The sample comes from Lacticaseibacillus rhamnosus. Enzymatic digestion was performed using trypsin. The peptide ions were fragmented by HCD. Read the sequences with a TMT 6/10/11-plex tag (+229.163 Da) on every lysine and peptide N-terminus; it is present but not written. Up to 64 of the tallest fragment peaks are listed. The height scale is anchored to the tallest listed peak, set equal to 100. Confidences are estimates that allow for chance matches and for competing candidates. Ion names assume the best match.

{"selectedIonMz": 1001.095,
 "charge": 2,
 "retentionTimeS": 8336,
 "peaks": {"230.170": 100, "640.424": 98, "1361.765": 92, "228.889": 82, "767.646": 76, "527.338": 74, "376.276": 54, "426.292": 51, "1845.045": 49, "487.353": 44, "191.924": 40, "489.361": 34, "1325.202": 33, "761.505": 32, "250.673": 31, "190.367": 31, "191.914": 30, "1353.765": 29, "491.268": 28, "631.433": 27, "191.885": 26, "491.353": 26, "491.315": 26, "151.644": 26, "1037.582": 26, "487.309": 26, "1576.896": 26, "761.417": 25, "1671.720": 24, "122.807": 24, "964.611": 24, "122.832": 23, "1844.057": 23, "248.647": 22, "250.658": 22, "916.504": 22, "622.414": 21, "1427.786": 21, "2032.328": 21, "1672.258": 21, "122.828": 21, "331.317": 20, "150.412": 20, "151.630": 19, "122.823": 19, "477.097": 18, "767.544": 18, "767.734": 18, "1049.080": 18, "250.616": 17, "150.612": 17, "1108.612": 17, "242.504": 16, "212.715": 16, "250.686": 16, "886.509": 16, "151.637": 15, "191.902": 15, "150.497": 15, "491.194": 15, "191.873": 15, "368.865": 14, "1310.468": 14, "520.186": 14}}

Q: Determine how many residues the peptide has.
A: 15 residues long.

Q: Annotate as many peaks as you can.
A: 230.170 (cleaved tag) | 376.276 (y1) | 426.292 (b2) | 489.361 (y2) | 527.338 (b3) | 622.414 (b4-H2O) | 631.433 (y4) | 640.424 (b4) | 964.611 (y7) | 1037.582 (b8) | 1108.612 (b9) | 1361.765 (y11)

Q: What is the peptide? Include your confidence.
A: PVTLPNADAYVAALK
Estimated confidence: 99%

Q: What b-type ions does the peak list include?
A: b2, b3, b4, b8 and b9.